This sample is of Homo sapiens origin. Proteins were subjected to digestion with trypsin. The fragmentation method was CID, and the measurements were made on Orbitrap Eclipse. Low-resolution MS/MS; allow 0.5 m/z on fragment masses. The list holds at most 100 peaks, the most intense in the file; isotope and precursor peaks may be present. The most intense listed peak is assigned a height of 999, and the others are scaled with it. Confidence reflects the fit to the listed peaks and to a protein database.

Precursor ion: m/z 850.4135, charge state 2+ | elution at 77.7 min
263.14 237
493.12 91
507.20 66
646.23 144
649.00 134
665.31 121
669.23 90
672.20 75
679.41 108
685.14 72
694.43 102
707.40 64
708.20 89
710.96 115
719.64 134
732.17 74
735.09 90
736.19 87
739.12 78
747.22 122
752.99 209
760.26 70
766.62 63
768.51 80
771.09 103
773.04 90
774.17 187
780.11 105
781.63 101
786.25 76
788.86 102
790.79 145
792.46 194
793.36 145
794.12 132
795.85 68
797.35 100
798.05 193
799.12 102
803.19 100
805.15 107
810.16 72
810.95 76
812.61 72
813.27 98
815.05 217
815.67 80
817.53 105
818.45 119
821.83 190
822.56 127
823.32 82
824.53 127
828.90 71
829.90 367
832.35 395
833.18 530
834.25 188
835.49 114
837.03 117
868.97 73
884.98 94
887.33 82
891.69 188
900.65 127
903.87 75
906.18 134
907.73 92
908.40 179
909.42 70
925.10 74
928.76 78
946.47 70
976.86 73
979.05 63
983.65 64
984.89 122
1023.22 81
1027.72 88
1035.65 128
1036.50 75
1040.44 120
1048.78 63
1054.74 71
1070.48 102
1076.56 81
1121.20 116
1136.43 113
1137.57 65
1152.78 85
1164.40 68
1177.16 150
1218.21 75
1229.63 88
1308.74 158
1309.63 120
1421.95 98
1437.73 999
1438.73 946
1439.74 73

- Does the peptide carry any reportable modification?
  Yes, it is modified: a TMTpro tag on the N-terminus and carbamidomethylation on C2.

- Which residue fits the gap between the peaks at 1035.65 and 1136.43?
  It works out to 100.78, which fits threonine (T) (residue mass 101.05).

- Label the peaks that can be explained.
  y2 +PF at 263.14, y4 +DE at 507.20, y6 +TG at 665.31, y8 +NE at 908.40, b3 +(tmtpro)-TC(cam)L at 679.41, b4 +L at 792.46, b6 +NE at 1035.65, b7 +T at 1136.43, b9 +GD at 1308.74, b10 +E at 1437.73, y8 M+1 at 909.42, b6 M+1 at 1036.50, b7 M+1 at 1137.57, b9 M+1 at 1309.63, b10 M+1 at 1438.73

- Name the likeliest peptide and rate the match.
  (tmtpro)-TC(cam)LLNETGDEPF
How sure: 99%

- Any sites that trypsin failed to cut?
  No, none.

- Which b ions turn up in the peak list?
  b3, b4, b6, b7, b9 and b10.

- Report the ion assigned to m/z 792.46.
  m/z 792.46 corresponds to b4, i.e. the first 4 residues (TCLL), charge 1+.

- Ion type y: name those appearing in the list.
  y2, y4, y6 and y8.